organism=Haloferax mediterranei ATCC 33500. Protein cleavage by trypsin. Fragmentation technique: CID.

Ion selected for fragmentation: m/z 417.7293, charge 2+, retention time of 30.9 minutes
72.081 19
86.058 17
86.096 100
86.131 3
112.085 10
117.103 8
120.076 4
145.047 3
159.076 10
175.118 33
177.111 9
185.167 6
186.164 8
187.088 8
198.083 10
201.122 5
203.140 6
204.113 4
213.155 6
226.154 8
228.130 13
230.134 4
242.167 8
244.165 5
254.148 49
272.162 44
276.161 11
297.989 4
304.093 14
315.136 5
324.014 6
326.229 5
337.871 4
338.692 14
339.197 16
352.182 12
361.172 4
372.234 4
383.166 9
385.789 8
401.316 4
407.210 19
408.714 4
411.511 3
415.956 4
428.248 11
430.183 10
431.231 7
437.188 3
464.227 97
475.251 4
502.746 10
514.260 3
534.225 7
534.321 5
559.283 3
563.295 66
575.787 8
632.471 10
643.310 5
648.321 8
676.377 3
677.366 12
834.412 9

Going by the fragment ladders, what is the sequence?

For the precursor at m/z 417.7293 in charge state 2+, the neutral mass is 833.444 Da.

y-ion ladder, read starting at the C-terminus, from H2O plus a proton (19.018):
y1 175.118: +156.100 = R
y2 276.161: +101.043 = T
y3 407.210: +131.049 = M
y4 464.227: +57.017 = G
y5 563.295: +99.068 = V
y6 676.377: +113.082 = L/I
Between the last y ion and the whole peptide (MH+): 158.07 = a gap, perhaps A + S, or G + T

For the b series, read from the N-terminus and start from a proton (1.007):
b2 159.076: +158.069 = a gap, perhaps A + S, or G + T
b3 272.162: +113.086 = L/I
b? 428.248: +156.086 = a gap, perhaps R, or G + V
b? 559.283: +131.035 = M
Remainder from the last b ion to MH+ minus water: 257.16 = a gap, perhaps R + T

Partial sequence: {158.069}LVGMTR. Any L could be I.

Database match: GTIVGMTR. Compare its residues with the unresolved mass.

GT accounts for the 158.069 gap (calc. 158.069).
Whole peptide: calculated 833.443 Da, measured 833.444.

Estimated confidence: 0.99
Ion assignments: 72.081 [immonium V], 86.096 [immonium L/I], 159.076 [b2], 175.118 [y1], 244.165 [a3], 254.148 [b3-H2O], 272.162 [b3], 276.161 [y2], 338.692 [y6++], 407.210 [y3], 428.248 [b5], 464.227 [y4], 559.283 [b6], 563.295 [y5], 676.377 [y6]